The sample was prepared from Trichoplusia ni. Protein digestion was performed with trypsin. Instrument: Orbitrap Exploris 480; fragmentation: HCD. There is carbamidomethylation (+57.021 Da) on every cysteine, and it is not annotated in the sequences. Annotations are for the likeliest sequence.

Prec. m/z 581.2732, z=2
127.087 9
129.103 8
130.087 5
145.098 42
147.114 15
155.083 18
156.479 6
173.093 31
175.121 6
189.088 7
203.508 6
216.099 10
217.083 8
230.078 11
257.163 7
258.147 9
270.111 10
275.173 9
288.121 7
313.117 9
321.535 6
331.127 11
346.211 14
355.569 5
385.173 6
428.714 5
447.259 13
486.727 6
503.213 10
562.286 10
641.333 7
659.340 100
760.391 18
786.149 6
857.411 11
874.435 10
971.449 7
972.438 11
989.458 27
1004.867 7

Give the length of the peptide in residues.
11 residues in total.

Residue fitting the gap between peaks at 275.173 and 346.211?
A gap of 71.038 fits alanine (A), residue mass 71.037.

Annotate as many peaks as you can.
[(147.114, "y1+ +K"), (275.173, "y2+ +Q"), (346.211, "y3+ +A"), (447.259, "y4+ +T"), (562.286, "y5+ +D"), (659.340, "y6+ +P"), (760.391, "y7+ +T"), (874.435, "y8+ +N"), (989.458, "y9+ +D"), (173.093, "b2+ +AT"), (288.121, "b3+ +D"), (503.213, "b5+ +NT"), (129.103, "y1-H2O+"), (130.087, "y1-NH3+"), (257.163, "y2-H2O+"), (258.147, "y2-NH3+"), (641.333, "y6-H2O+"), (857.411, "y8-NH3+"), (428.714, "y8-H2O++"), (971.449, "y9-H2O+"), (972.438, "y9-NH3+"), (155.083, "b2-H2O+"), (270.111, "b3-H2O+"), (145.098, "a2+"), (189.088, "int TD-CO"), (216.099, "int NT"), (217.083, "int TD"), (230.078, "int DN"), (313.117, "int TDN-H2O"), (331.127, "int TDN"), (385.173, "int PDTA")]

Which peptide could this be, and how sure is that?
#1 ATDNTPDTAQK (prob. 99%)

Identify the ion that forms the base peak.
mz=659.340; ion=y6+; description=the last 6 residues (PDTAQK), charge 1+